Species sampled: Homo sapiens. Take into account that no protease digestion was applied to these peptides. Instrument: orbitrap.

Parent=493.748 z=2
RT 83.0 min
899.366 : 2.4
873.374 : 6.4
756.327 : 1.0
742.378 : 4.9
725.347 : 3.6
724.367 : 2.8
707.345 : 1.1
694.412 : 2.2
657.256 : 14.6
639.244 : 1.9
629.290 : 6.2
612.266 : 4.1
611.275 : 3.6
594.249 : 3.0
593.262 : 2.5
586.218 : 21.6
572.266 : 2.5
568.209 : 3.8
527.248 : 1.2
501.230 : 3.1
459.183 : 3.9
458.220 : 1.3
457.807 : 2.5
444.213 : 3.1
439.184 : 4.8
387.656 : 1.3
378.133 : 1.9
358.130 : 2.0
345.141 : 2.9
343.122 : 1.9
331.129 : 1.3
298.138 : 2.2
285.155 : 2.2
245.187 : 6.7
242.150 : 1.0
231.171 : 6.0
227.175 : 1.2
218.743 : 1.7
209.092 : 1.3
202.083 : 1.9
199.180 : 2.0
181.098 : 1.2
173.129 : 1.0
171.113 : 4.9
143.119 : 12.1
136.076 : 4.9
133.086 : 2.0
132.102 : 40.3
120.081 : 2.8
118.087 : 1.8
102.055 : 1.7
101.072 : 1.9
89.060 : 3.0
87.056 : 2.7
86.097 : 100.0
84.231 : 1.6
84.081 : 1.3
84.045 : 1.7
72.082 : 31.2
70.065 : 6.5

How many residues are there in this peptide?
Peptide length = 9 residues.

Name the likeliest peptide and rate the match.
[Gln->pyro-Glu]-QPTEM[Oxidation]AVVL [almost certain]

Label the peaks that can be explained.
y1 = 132.10; y2 = 231.17; b2 = 209.09; b4 = 439.18; b5 = 586.22; b6 = 657.26; b7 = 756.33; b5-H2O = 568.21; b6-CH4SO = 593.26; b6-H2O = 639.24; a1 = 84.05; a2 = 181.10; int AV-CO = 143.12; int AV = 171.11; int TEM[Oxidation] = 378.13; imm(P) = 70.07; imm(V) = 72.08; imm(L/I) = 86.10; imm(Q) = 101.07; imm(E) = 102.06

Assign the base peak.
That peak, m/z 86.097, is imm(L/I): the immonium ion of leucine or isoleucine.

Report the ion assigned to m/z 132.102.
m/z 132.102 is identified as y1, representing the last residue (L), charge 1+.